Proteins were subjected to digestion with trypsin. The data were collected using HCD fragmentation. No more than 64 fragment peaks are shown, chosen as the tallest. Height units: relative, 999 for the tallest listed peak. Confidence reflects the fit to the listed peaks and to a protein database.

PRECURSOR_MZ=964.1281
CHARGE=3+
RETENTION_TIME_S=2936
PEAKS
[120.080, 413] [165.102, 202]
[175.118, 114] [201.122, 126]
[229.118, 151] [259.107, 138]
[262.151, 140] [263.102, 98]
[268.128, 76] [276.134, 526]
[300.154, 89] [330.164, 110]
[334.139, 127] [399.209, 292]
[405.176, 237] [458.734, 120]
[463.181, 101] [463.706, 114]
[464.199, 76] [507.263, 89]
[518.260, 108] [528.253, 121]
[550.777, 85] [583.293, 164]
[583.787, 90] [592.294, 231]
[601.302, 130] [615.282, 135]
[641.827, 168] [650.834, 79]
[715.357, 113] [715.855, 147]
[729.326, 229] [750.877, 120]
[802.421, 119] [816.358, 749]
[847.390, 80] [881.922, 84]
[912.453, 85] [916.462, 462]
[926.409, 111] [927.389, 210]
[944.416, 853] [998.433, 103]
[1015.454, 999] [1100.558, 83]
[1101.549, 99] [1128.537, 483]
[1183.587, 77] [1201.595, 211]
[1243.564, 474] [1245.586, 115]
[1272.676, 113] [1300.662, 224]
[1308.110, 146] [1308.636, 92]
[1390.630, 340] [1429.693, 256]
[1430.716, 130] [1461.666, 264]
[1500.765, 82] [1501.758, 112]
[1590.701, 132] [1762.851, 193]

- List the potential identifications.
  FQELQRNPSTVEAFDLAQSNSEHSR
Posterior probability: 99%

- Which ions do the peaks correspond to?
  175.118 = y1; 262.151 = y2; 399.209 = y3; 528.253 = y4; 615.282 = y5; 729.326 = y6; 816.358 = y7; 944.416 = y8; 1015.454 = y9; 1128.537 = y10; 1243.564 = y11; 1390.630 = y12; 1461.666 = y13; 1590.701 = y14; 276.134 = b2; 405.176 = b3; 518.260 = b4; 802.421 = b6; 916.462 = b7; 458.734 = b7++; 507.263 = b8++; 550.777 = b9++; 1201.595 = b10; 601.302 = b10++; 1300.662 = b11; 650.834 = b11++; 1429.693 = b12; 715.357 = b12++; 750.877 = b13++; 1762.851 = b15; 881.922 = b15++; 926.409 = y8-H2O; 927.389 = y8-NH3; 463.706 = y8-H2O++; 464.199 = y8-NH3++; 998.433 = y9-NH3; 259.107 = b2-NH3; 1183.587 = b10-H2O; 592.294 = b10-H2O++; 641.827 = b11-H2O++; 201.122 = internal TV; 229.118 = internal VE; 263.102 = internal FD; 300.154 = internal VEA; 330.164 = internal TVE; 334.139 = internal AFD; 463.181 = internal EAFD; 120.080 = F immonium; 715.855 = b12++ isotope

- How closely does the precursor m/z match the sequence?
  The calculated m/z comes out at 964.1287, for an error of -0.6 ppm.

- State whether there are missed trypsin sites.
  No cut occurred after R6, so the count is 1.

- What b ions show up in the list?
  b2, b3, b4, b6, b7, b8, b9, b10, b11, b12, b13 and b15.